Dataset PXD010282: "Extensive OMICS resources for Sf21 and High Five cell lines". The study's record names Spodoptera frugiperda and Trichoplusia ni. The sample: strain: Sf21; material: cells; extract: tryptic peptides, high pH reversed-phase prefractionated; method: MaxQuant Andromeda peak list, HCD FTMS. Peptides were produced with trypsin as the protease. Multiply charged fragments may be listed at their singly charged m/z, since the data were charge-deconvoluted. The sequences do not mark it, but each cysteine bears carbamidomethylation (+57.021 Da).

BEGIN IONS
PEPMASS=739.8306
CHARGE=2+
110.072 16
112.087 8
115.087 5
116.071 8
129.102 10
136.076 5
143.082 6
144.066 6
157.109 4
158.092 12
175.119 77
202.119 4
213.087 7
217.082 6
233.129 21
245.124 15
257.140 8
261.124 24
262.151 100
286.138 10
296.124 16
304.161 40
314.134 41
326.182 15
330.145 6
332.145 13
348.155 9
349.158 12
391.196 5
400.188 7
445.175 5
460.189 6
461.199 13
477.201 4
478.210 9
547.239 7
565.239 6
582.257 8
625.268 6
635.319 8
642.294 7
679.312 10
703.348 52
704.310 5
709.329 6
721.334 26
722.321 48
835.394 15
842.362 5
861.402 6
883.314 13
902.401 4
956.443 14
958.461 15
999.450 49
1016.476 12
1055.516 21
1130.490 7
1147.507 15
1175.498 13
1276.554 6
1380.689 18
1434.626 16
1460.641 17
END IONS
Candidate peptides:
* [+42.0106]-TSTMPTDRNEER	0.99
PTMs: acetylation on the N-terminus | Calculated mass: 1477.6467 Da | Share of listed intensity explained: 38% | Bonds covered: 6 of 11 | From protein: SFRICE_005856 (LOC118271370, A0A2H1VIZ3) | Position in protein: 2-13 | Observed mass: 1477.647 Da | Residues whose order the peaks leave open: S2-T3, P5-D7, R8-E10
Labelled peaks: 112.087 (immonium R-17) | 116.071 (a1) | 144.066 (b1) | 157.109 (y1-18) | 158.092 (y1-17) | 175.119 (y1) | 213.087 (b2-18) | 304.161 (y2) | 314.134 (b3-18) | 332.145 (b3) | 445.175 (b4-18) | 703.348 (y5) | 902.401 (y7-17) | 999.450 (y8-17) | 1016.476 (y8) | 1130.490 (y9-17) | 1147.507 (y9) | 1175.498 (b10)